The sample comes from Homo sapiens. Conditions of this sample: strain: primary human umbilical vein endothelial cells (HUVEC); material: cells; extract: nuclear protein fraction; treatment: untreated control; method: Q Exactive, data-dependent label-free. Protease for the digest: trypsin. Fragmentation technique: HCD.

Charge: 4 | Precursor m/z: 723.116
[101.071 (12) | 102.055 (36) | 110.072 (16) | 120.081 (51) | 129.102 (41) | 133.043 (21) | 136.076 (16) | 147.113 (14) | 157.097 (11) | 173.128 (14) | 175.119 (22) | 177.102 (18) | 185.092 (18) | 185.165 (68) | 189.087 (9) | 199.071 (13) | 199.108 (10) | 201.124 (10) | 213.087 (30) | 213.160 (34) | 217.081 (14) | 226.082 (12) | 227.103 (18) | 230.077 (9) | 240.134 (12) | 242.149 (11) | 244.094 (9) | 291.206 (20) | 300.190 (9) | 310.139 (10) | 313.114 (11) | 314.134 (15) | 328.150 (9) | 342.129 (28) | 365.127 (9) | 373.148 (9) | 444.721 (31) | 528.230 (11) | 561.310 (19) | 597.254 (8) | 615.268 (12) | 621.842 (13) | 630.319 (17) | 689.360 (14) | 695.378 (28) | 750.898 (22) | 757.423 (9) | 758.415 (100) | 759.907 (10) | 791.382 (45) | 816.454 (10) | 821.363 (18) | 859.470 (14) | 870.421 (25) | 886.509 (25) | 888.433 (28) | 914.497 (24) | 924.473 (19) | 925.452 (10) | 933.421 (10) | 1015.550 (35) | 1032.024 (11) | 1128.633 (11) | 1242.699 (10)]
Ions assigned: 101.07 is imm Q, 102.06 is imm E, 120.08 is imm F, 129.10 is y1-18, 147.11 is y1, 185.17 is a2, 213.16 is b2, 300.19 is b3, 310.14 is int PET-18, 314.13 is int SPE, 328.15 is int PET, 528.23 is int PETEA, 621.84 is y11^2, 695.38 is y12^2, 750.90 is y13-17^2, 758.42 is y7, 859.47 is y15^2, 886.51 is y8, 1015.55 is y9, 1032.02 is y18^2, 1128.63 is y10
ID: LVSPETEASEESLQFNLEKPATGERK (0.90)
Protein match: TP53-binding protein 1 (TP53BP1, Q12888) | Precursor neutral mass: 2888.435 Da | Order taken from the database: L1-V2, P4-A8, S9-E11, S12-Q14, P20-R25